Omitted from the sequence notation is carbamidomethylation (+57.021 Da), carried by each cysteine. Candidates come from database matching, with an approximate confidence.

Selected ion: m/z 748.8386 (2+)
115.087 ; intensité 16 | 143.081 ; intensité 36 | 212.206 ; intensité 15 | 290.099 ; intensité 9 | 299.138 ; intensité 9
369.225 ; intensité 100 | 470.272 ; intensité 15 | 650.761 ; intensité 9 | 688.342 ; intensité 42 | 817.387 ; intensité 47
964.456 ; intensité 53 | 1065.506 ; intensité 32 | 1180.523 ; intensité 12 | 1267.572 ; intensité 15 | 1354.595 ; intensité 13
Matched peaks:
ion	m/z
y3 +PPR	369.225
y4 +T	470.272
y6 +SM	688.342
y7 +E	817.387
y8 +F	964.456
y9 +T	1065.506
y10 +D	1180.523
y11 +S	1267.572
y12 +S	1354.595
b2 +AA	143.081
b4-H2O	299.138
a2	115.087
int SSD	290.099
Interpretation: AASSDTFESMTPPR
Conf.: 99%
PTMs: none; Elemental formula: C62H97N17O24S; Monoisotopic mass: 1495.6613 Da; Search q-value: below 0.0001; Precursor neutral mass: 1495.663 Da

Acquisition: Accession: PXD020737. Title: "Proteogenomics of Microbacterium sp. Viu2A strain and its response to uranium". The sample was sourced from Microbacterium sp. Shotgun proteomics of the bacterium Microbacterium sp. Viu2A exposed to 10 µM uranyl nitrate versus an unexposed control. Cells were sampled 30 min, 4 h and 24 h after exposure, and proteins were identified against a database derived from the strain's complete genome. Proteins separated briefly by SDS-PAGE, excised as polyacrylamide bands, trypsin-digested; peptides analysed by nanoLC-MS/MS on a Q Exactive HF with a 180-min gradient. Sample conditions: strain: Viu2A. The protease used was trypsin. The measurements were made on Q Exactive HF.